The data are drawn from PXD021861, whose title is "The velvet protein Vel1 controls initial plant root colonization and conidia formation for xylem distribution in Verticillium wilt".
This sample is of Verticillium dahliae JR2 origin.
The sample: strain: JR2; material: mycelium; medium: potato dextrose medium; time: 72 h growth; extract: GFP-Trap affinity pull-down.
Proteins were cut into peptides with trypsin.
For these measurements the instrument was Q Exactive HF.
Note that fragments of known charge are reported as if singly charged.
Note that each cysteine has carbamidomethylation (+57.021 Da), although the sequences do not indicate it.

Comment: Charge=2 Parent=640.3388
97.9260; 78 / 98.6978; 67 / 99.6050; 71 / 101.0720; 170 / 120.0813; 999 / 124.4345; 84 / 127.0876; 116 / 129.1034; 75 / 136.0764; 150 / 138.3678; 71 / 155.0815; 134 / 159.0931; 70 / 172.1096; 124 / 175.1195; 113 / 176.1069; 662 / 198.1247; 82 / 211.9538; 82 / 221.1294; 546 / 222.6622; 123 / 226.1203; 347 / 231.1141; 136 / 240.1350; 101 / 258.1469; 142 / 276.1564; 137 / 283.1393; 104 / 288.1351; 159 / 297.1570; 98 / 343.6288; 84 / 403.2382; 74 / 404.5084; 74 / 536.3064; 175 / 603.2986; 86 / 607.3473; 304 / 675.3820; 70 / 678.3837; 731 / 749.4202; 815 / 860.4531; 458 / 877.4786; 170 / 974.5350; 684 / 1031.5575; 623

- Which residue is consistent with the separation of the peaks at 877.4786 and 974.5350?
  The distance between the peaks is 97.0564, which fits the residue mass of proline (P), 97.0528.

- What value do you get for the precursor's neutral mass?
  1278.663 Da, where the mass equals 2 times (m/z − 1.00728).

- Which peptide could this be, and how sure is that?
  FTGPQAAAFLEK (very strong)

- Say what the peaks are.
  276.1564 y2 +EK
536.3064 y4 +FL
607.3473 y5 +A
678.3837 y6 +A
749.4202 y7 +A
877.4786 y8 +Q
974.5350 y9 +P
1031.5575 y10 +G
129.1034 y1-H2O
258.1469 y2-H2O
860.4531 y8-NH3
231.1141 b2-H2O
288.1351 b3-H2O
221.1294 a2
127.0876 int(GP-CO)
155.0815 int(GP)
198.1247 int(PQ-CO)
226.1203 int(PQ)
283.1393 int(GPQ)
297.1570 int(PQA)
403.2382 int(AAFL)
101.0720 Q immonium
120.0813 F immonium

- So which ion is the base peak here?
  Ion: F immonium. m/z: 120.0813. Corresponds to the immonium ion of phenylalanine.

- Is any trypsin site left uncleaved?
  None.